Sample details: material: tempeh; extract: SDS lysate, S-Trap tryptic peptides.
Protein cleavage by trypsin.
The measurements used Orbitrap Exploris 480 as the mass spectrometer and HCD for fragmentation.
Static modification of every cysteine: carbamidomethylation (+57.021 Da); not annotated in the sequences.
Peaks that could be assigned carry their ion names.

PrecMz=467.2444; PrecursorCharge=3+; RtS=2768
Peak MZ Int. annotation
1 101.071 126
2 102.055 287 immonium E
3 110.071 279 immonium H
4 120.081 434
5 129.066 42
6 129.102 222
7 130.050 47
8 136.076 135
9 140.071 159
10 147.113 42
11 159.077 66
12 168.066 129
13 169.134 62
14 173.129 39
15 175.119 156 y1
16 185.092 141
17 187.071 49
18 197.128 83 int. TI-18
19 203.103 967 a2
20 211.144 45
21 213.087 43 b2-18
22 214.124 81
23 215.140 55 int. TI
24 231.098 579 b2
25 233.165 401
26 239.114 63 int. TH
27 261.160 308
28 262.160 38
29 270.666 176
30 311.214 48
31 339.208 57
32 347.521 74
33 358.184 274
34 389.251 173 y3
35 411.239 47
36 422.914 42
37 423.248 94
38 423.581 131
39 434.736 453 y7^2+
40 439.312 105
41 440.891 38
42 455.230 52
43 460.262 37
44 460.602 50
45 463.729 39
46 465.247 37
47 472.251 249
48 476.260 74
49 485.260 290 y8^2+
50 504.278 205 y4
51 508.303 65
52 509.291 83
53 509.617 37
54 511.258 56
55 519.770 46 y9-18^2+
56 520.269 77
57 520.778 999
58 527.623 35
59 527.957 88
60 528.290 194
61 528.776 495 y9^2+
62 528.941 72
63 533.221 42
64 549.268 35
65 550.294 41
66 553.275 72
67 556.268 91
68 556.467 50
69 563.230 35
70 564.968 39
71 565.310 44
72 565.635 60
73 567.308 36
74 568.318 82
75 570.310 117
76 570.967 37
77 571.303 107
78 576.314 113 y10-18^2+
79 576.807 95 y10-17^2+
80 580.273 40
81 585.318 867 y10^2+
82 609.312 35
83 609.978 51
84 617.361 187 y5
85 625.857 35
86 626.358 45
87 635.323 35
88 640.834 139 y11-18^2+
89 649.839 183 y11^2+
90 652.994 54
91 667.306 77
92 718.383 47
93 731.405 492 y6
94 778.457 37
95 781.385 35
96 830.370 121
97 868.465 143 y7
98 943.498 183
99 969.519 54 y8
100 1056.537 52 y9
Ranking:
1. TELSTHNIDTIR	99%
PTMs: none; Theoretical neutral mass: 1398.7103 Da; Explained intensity: 46%; Cleavages seen: 10 of 11; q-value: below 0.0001; Neutral mass: 1398.711 Da; Order taken from the database: T10-I11